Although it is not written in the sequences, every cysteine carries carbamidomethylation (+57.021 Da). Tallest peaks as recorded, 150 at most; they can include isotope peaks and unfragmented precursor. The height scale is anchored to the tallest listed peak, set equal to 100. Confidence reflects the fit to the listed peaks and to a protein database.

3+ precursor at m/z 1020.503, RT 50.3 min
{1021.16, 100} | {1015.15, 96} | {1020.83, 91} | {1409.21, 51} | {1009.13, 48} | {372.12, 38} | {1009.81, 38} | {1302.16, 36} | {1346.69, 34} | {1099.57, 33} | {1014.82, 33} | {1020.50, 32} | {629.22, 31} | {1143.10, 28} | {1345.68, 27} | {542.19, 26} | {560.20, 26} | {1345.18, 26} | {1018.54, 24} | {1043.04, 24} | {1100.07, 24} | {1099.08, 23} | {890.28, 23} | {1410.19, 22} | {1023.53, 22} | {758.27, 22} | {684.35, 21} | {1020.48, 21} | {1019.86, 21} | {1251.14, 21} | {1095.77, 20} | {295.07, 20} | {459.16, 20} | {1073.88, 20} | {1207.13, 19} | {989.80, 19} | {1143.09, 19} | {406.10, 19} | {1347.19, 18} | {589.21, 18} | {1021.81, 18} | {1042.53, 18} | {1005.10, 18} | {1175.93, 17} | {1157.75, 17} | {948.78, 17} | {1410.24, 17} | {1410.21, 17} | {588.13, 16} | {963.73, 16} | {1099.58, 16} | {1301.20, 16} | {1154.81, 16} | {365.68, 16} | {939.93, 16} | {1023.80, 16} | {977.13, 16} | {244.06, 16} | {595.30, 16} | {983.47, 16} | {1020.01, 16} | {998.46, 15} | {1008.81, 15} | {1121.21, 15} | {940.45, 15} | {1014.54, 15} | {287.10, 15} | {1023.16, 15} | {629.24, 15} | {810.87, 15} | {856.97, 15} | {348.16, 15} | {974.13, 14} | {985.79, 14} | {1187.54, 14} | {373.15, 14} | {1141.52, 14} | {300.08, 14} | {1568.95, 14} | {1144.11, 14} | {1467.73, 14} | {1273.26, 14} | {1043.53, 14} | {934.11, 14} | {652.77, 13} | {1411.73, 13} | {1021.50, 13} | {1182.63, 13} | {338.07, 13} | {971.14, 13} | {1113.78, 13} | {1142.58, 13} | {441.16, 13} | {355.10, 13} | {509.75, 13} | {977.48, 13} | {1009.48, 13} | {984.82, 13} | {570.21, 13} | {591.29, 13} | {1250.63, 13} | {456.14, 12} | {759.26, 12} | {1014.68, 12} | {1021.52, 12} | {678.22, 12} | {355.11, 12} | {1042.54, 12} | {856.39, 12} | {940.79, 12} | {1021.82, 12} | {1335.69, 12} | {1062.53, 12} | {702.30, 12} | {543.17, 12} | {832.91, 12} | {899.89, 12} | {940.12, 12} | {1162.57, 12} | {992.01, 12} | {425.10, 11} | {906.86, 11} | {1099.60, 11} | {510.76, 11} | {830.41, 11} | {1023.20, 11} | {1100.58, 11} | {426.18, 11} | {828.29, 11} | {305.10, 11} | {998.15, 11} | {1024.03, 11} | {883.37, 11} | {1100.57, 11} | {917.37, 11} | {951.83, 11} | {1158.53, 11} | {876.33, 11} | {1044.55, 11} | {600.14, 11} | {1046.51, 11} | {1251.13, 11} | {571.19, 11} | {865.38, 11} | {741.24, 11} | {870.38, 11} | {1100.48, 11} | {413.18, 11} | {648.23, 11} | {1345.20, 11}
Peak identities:
372.12	b3
441.16	b4-18
459.16	b4
560.20	b5
629.22	b6-18
856.97	y16^2
883.37	b16^2
939.93	b17^2 or y26^3
985.79	y18^2
1014.82	precursor-18^3
1042.53	y19^2
1099.57	y20^2
1207.13	y22^2
1250.63	y23^2
1301.20	y24^2
1409.21	y26^2
Interpretation: NQESTSESINAWYAIALYGEATKNTAVK [90%]
Modified residues: none; Calculated mass: 3058.4884 Da; Intensity explained: 14%; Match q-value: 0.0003; Protein: glucan endo-1,3-beta-D-glucosidase (ENG2, A0A8D4WX44); Neutral mass: 3058.487 Da

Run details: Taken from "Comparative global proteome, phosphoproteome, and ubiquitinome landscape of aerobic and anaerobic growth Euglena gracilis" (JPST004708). The sample material stems from Euglena gracilis. Experimental condition: strain: NIES-48; material: cells; treatment: aerobic; medium: nitrogen-free modified Cramer-Myers medium pH 3.5; extract: K-epsilon-GG ubiquitin remnant peptide enrichment; method: timsTOF HT, 60 min gradient, DDA. Enzymatic digestion was performed using trypsin. Fragment tolerance: 0.5 m/z.